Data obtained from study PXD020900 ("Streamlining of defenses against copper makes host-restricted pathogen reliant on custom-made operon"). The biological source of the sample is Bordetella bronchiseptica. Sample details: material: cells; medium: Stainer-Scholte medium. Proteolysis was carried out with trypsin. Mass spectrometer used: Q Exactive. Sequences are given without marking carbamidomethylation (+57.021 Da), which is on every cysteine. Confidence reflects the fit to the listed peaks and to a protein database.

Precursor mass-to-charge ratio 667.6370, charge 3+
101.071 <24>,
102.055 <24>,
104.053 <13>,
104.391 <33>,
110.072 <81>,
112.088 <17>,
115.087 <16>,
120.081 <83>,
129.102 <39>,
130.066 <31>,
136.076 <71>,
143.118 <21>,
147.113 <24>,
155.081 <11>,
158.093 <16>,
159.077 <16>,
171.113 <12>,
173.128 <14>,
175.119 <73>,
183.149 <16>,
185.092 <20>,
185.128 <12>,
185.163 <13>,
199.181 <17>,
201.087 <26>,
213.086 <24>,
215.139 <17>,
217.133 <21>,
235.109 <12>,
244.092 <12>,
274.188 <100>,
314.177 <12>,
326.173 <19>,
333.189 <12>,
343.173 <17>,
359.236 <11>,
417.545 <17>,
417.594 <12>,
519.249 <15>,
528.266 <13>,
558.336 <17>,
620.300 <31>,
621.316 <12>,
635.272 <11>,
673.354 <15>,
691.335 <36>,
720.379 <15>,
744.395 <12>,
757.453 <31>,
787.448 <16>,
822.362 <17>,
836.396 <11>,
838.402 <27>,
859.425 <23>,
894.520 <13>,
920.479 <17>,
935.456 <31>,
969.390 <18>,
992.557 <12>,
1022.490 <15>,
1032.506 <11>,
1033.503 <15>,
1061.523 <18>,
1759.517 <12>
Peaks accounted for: 175.119 is y1, 333.189 is y3, 519.249 is y5, 620.300 is y6, 691.335 is y7, 838.402 is y8, 935.456 is y9, 1032.506 is y10, 822.362 is b6, 969.390 is b7, 158.093 is y1-NH3, 102.055 is imm. E, 104.053 is imm. M, 110.072 is imm. H, 112.088 is imm. R-NH3, 120.081 is imm. F, 136.076 is imm. Y
Assignment: FM[+15.9949]LHYNM[+15.9949]PPFATGETGR (0.99)
Modified residues: oxidation on M2 and oxidation on M7
Formula: C89H129N23O26S2
Theoretical neutral mass: 1999.8921 Da
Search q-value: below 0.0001
Protein match: Polyribonucleotide nucleotidyltransferase (pnp, Q7WCQ0)
Location: 381-397
Organism: Bordetella bronchiseptica
Neutral mass: 1999.889 Da
Residues the ladder does not order: F1-N6, G13-E14, T15-G16